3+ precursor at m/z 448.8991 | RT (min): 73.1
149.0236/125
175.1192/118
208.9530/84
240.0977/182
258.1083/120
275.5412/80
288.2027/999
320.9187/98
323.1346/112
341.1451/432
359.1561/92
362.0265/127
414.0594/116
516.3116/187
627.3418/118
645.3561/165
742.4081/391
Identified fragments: {"y1 +R": 175.1192, "y2 +L": 288.2027, "y4 +LD": 516.3116, "y5 +E": 645.3561, "y6 +P": 742.4081, "b2 +EQ": 258.1083, "b3 +T": 359.1561, "y5-H2O": 627.3418, "b2-H2O": 240.0977, "b3-H2O": 341.1451}
Ranking:
- EQTMLPELDLR | 99%
PTMs: none
Bonds covered: 7 of 10
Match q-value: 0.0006
Source protein: Titin (Ttn, A2ASS6)
Taxon: Mus musculus
Observed mass: 1343.675 Da
Order taken from the database: E1-Q2, M4-L5, L8-D9

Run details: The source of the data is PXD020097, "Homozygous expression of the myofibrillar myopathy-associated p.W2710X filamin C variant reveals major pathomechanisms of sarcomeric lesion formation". The sample was taken from Mus musculus. Sample details: material: soleus muscle fiber sarcoplasm, laser-microdissected; extract: tryptic digest. Proteolysis: trypsin. Measurements were performed with Q Exactive as the instrument.